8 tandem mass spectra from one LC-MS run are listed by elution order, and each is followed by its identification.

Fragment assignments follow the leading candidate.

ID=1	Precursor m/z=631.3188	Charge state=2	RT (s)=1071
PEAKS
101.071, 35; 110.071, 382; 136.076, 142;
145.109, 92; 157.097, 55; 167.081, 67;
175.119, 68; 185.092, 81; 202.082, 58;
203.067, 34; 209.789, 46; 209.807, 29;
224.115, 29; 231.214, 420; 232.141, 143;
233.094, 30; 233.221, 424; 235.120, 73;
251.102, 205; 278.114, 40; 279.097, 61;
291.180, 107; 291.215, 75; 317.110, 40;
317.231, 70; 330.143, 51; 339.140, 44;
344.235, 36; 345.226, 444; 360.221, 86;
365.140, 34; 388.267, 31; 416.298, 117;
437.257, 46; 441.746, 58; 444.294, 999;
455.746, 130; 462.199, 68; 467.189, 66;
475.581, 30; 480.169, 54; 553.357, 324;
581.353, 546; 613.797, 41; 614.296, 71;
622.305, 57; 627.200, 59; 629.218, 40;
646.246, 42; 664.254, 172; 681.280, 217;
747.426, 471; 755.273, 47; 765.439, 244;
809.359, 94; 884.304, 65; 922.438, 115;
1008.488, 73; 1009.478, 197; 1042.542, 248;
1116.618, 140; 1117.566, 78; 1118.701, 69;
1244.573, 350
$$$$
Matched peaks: 681.28 y6 | 232.14 b1 +(+144.10)-S | 345.23 b2 +I | 444.29 b3 +V | 581.35 b4 +H | 765.44 b6 +PS | 1042.54 b8 +YN | 202.08 y2-H2O | 203.07 y2-NH3 | 317.11 y3-NH3 | 480.17 y4-NH3 | 664.25 y6-NH3 | 747.43 b6-H2O | 455.75 b7-H2O 2+ | 317.23 a2 | 416.30 a3 | 553.36 a4 | 157.10 internal PS-CO | 167.08 internal PS-H2O | 185.09 internal PS | 233.09 internal SY-H2O | 235.12 internal HP | 251.10 internal SY | 278.11 internal YN | 462.20 internal PSYN | 110.07 Imm-H | 136.08 Imm-Y | 145.11 whole tag
Likeliest peptide: (+144.10)-SIVHPSYNSN
Probability correct: 0.99
Theoretical neutral mass: 1260.6220 Da
Intensity explained: 63%
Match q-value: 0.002
Order not fixed by the main ion series: P5-S6, Y7-N8, S9-N10

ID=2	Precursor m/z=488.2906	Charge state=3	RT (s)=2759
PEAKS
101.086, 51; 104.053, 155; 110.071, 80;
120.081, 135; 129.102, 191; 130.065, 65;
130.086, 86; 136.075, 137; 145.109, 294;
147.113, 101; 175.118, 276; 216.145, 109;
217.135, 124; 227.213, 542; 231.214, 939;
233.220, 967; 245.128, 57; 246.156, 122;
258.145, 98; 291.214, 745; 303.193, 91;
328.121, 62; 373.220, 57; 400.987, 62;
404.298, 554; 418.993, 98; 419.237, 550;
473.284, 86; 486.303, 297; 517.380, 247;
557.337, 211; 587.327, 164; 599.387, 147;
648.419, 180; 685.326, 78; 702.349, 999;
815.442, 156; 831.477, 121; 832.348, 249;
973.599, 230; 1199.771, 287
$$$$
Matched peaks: 291.21 y1 +K(+144.10) | 404.30 y2 +I | 517.38 y3 +L | 648.42 y4 +M | 246.16 b1 +(+144.10)-T | 473.28 b3 +LN | 587.33 b4 +N | 702.35 b5 +D | 815.44 b6 +I | 685.33 b5-NH3 | 104.05 Imm-M | 145.11 whole tag
Likeliest peptide: (+144.10)-TLNNDIMLIK(+144.10)
Probability correct: 0.99
Theoretical neutral mass: 1461.8469 Da
Intensity explained: 37%
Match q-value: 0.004
Order not fixed by the main ion series: L2-N3

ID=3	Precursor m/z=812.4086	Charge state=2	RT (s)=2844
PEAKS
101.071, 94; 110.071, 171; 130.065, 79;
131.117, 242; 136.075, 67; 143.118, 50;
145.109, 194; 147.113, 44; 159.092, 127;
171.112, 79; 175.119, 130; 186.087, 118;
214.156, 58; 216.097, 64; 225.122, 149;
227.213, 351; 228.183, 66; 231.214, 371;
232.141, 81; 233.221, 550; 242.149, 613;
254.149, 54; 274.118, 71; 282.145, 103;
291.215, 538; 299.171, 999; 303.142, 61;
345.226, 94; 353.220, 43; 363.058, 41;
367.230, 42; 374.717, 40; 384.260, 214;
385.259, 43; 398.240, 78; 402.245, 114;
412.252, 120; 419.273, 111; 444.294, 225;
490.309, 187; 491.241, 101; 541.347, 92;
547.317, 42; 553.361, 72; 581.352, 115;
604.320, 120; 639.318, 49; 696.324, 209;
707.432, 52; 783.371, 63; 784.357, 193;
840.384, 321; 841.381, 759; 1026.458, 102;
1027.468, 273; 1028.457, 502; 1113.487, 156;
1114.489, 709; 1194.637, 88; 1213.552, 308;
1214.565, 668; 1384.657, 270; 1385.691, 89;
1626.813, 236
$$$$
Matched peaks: 291.22 y1 +K(+144.10) | 419.27 y2 +Q | 490.31 y3 +A | 696.32 y5 +GC(+45.99) | 783.37 y6 +S | 840.38 y7 +G | 1026.46 y8 +W | 1113.49 y9 +S | 242.15 b2 +LQ | 299.17 b3 +G | 412.25 b4 +I | 402.25 y2-NH3 | 225.12 b2-NH3 | 282.15 b3-NH3 | 214.16 a2 | 384.26 a4 | 398.24 internal QGIV | 101.07 Imm-Q | 159.09 Imm-W | 145.11 whole tag
Likeliest peptide: LQGIVSWGSGC(+45.99)AQK(+144.10)
Probability correct: 0.99
Theoretical neutral mass: 1622.8031 Da
Intensity explained: 36%
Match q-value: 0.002
Order not fixed by the main ion series: L1-Q2, G10-C11

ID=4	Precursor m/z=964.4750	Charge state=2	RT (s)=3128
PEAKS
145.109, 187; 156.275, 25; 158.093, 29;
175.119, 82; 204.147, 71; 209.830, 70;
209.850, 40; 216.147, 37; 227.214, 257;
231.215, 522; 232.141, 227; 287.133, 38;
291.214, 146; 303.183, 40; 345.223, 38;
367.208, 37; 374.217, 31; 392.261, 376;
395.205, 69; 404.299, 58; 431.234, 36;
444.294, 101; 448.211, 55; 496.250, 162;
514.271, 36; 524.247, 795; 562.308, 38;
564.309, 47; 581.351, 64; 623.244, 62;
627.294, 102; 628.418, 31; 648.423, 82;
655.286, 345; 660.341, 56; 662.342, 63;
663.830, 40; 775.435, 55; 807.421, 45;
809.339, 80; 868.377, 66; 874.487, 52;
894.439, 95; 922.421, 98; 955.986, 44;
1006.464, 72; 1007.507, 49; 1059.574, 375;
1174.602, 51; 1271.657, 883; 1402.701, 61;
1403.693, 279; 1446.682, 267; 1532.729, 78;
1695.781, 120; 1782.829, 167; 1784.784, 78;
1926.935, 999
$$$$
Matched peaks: 175.12 y1 +R | 448.21 y4 +GSE | 662.34 y6 +TI | 775.44 y7 +I | 874.49 y8 +V | 1059.57 y10 +GQ | 1174.60 y11 +D | 1271.66 y12 +P | 1402.70 y13 +M | 232.14 b1 +(+144.10)-S | 395.21 b2 +Y | 524.25 b3 +E | 655.29 b4 +M | 158.09 y1-NH3 | 287.13 y2-NH3 | 204.15 a1 | 367.21 a2 | 496.25 a3 | 627.29 a4 | 145.11 whole tag | 1403.69 y13 iso1
Likeliest peptide: (+144.10)-SYEMPDGQVITIGSER as its M+2 isotope
Probability correct: 0.99
Theoretical neutral mass: 1924.9322 Da
Intensity explained: 47%
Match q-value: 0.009
Order not fixed by the main ion series: G7-Q8, T11-I12, G13-E15

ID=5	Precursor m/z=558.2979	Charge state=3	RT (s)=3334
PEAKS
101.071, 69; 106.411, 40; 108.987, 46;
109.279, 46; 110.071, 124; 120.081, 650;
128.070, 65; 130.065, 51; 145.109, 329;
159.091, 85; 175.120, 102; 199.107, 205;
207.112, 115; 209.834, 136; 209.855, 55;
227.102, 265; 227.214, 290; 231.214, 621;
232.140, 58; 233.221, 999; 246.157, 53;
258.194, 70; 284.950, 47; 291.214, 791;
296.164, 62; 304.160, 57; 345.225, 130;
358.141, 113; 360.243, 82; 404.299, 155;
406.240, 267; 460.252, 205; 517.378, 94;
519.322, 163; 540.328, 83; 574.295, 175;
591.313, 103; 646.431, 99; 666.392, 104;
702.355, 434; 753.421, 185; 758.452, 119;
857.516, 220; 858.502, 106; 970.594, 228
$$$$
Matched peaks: 291.21 y1 +K(+144.10) | 406.24 y2 +D | 519.32 y3 +I | 666.39 y4 +F | 753.42 y5 +S | 232.14 b1 +(+144.10)-S | 345.23 b2 +L | 460.25 b3 +N(+0.98) | 574.30 b4 +N | 702.36 b5 +Q | 101.07 Imm-Q | 120.08 Imm-F | 145.11 whole tag
Likeliest peptide: (+144.10)-SLN(+0.98)NQFASFIDK(+144.10)
Probability correct: 0.95
Theoretical neutral mass: 1671.8712 Da
Intensity explained: 42%
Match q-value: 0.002
Order not fixed by the main ion series: F6-A7

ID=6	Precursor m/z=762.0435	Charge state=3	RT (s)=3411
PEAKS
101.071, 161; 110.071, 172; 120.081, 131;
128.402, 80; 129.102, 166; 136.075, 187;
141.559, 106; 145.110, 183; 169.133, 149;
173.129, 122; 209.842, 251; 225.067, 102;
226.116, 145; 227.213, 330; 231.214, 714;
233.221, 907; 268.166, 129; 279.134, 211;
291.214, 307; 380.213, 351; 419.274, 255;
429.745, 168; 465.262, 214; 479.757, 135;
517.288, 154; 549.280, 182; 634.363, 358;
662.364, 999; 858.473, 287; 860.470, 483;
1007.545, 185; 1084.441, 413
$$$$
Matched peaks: 291.21 y1 +K(+144.10) | 419.27 y3 +GA | 634.36 y5 +NT | 1084.44 y9 | 549.28 b4 | 662.36 b5 +L | 268.17 internal GLP | 145.11 whole tag
Likeliest peptide: (+144.10)-M(+15.99)SLGLPVAATVN(+0.98)C(+45.99)ADNTGAK(+144.10)
Probability correct: 0.90
Theoretical neutral mass: 2283.1153 Da
Intensity explained: 32%
Order not fixed by the main ion series: M1-G4, P6-V11, N12-D15, N16-T17, G18-A19

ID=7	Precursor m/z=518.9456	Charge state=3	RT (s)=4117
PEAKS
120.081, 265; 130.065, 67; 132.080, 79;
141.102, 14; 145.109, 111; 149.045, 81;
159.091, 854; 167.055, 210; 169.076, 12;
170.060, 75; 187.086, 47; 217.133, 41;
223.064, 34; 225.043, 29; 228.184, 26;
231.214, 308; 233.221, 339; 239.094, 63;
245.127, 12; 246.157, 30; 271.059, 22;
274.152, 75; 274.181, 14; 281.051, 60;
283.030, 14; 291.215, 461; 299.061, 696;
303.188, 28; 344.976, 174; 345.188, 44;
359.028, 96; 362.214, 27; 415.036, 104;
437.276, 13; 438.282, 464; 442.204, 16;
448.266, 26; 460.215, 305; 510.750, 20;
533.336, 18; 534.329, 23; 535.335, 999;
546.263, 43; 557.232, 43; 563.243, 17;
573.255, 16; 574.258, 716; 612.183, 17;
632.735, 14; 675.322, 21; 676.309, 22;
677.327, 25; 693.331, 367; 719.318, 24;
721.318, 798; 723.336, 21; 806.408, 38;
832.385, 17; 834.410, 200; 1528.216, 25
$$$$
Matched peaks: 291.22 y1 +K(+144.10) | 438.28 y2 +F | 535.34 y3 +P | 274.15 b1 +(+144.10)-E | 345.19 b2 +A | 460.22 b3 +N(+0.98) | 574.26 b4 +N | 721.32 b5 +F | 834.41 b6 +L | 442.20 b3-H2O | 557.23 b4-NH3 | 246.16 a1 | 546.26 a4 | 693.33 a5 | 217.13 internal PF-CO | 245.13 internal PF | 120.08 Imm-F | 159.09 Imm-W | 145.11 whole tag
Likeliest peptide: (+144.10)-EAN(+0.98)NFLWPFK(+144.10)
Probability correct: 0.98
Theoretical neutral mass: 1553.8122 Da
Intensity explained: 66%
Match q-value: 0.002
Order not fixed by the main ion series: none

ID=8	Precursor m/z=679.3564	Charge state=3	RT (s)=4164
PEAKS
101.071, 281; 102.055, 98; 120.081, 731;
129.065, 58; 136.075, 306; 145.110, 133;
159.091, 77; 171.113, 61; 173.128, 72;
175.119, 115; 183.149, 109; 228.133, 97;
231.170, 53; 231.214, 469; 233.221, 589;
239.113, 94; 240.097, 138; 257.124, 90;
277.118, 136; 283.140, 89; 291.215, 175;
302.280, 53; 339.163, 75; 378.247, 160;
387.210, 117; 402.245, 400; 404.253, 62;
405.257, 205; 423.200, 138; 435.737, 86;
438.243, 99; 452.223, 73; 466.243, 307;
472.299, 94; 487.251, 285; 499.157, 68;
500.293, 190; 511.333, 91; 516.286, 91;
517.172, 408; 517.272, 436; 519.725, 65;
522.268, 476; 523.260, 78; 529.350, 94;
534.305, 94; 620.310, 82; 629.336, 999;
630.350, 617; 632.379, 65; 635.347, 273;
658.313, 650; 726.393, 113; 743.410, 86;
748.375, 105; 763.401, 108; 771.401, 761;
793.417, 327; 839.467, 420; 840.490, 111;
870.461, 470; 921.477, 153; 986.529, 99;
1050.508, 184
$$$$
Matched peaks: 175.12 y1 +R | 402.25 y3 +NL | 517.27 y4 +N(+0.98) | 630.35 y5 +I | 793.42 y6 +Y | 921.48 y7 +Q | 1050.51 y8 +E | 387.21 b2 +(+144.10)-QN | 500.29 b3 +L | 629.34 b4 +E | 726.39 b5 +P | 839.47 b6 +L | 986.53 b7 +F | 472.30 a3 | 487.25 internal EPLF | 101.07 Imm-Q | 102.06 Imm-E | 120.08 Imm-F | 136.08 Imm-Y | 145.11 whole tag
Likeliest peptide: (+144.10)-QNLEPLFEQYIN(+0.98)NLR
Probability correct: 0.98
Theoretical neutral mass: 2035.0496 Da
Intensity explained: 44%
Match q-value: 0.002
Order not fixed by the main ion series: Q1-N2, N13-L14

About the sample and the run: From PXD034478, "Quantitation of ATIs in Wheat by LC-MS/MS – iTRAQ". Species listed for the study: Triticum aestivum and Triticum turgidum subsp. durum. Flour extracted with 50% 1-propanol/Tris/DTT (total extractable protein), acetone precipitation, trypsin digestion, iTRAQ 4-plex labelling, high-pH RP fractionation into 12 fractions, nanoLC on PepMap C18 with Q Exactive HF DDA. Conditions of this sample: material: wholemeal flour (grain); extract: total extractable protein (50% 1-propanol, Tris-HCl, DTT), tryptic peptides; itraq mix: control cultivar (114, 116) and ATI-silenced line (115, 117). Digestion enzyme: trypsin. The instrument used was Q Exactive HF.